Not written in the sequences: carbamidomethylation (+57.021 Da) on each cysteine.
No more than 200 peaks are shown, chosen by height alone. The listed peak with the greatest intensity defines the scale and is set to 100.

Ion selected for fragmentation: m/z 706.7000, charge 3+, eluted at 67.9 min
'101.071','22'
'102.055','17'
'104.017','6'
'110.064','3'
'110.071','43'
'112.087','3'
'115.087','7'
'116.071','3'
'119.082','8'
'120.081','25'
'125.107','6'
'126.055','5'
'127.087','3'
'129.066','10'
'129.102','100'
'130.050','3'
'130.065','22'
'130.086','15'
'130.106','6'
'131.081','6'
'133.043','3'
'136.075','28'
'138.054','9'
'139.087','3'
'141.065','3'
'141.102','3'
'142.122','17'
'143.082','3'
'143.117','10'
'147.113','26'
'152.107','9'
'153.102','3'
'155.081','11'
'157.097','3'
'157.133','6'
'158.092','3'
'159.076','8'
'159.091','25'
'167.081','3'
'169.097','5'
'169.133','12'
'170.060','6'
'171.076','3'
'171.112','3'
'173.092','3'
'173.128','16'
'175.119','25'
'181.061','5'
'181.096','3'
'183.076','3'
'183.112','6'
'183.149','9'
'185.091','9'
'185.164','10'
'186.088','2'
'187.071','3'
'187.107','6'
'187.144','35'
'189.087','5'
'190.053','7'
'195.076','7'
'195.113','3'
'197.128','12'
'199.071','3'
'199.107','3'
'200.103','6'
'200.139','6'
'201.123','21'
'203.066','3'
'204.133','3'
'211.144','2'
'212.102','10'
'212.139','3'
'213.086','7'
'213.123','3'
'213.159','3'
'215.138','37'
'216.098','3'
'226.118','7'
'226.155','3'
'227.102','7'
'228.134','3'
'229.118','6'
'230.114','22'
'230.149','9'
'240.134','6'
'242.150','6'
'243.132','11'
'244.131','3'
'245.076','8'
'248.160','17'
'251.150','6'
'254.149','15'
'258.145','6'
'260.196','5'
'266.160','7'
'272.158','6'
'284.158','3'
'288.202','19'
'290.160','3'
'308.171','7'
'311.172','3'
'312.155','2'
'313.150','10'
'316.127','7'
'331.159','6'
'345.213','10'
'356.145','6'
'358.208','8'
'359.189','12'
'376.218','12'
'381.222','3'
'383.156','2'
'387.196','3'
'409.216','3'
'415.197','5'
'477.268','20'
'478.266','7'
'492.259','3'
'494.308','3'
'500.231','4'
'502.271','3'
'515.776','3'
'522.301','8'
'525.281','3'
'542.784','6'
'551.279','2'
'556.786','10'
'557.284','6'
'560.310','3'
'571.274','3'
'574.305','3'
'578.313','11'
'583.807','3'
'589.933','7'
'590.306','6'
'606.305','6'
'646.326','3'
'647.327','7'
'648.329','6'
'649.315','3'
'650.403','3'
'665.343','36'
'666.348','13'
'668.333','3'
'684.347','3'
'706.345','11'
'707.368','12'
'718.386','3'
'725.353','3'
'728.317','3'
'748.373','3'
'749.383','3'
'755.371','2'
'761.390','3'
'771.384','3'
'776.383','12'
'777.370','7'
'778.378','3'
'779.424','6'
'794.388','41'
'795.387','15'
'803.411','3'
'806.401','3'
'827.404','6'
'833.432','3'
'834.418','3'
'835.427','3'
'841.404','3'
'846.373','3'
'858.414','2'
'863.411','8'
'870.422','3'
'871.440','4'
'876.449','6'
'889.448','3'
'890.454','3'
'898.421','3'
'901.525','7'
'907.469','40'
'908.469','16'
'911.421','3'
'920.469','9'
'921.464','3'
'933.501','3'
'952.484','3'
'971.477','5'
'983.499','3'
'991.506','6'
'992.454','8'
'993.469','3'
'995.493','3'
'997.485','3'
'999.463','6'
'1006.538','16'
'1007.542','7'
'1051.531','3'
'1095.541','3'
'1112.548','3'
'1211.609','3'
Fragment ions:
147.11 → y1
248.16 → y2
376.22 → y3
477.27 → y4
578.31 → y5
665.34 → y6
794.39 → y7
907.47 → y8
1006.54 → y9
952.48 → y16(2+)
215.14 → b2
272.16 → b3
522.30 → b5
492.26 → b8(2+)
1112.55 → b9
1211.61 → b10
129.10 → y1-H2O
130.09 → y1-NH3
230.15 → y2-H2O
116.07 → y2-NH3(2+)
358.21 → y3-H2O
359.19 → y3-NH3
776.38 → y7-H2O
858.41 → y14-H2O(2+)
197.13 → b2-H2O
254.15 → b3-H2O
779.42 → b7-H2O
187.14 → a2
494.31 → a5
308.17 → internal GLH
313.15 → internal TTQ-H2O
331.16 → internal TTQ
409.22 → internal TGLH
415.20 → internal WEV
101.07 → Q immonium
102.06 → E immonium
110.07 → H immonium
159.09 → W immonium
666.35 → y6 M+1
795.39 → y7 M+1
908.47 → y8 M+1
1007.54 → y9 M+1
Match: LTGLHKM(ox)WEVLESTTQTK (99%)
Theoretical neutral mass: 2117.0827 Da | Bonds covered: 13 of 17 | Source protein: Spectrin beta chain, non-erythrocytic 1 (SPTBN1, Q01082) | Residues: 1355-1372 | Organism: Homo sapiens | Observed mass: 2117.078 Da | Residues whose order the peaks leave open: L1-T2, L4-H5, K6-W8

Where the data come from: The sample analysed here came from Homo sapiens. Sample conditions: material: peripheral blood mononuclear cells; treatment: inflammatory stimulation plus dexamethasone; extract: nuclear proteins; method: Q Exactive LC-MS/MS. Proteolytic enzyme: trypsin. Fragmented using HCD.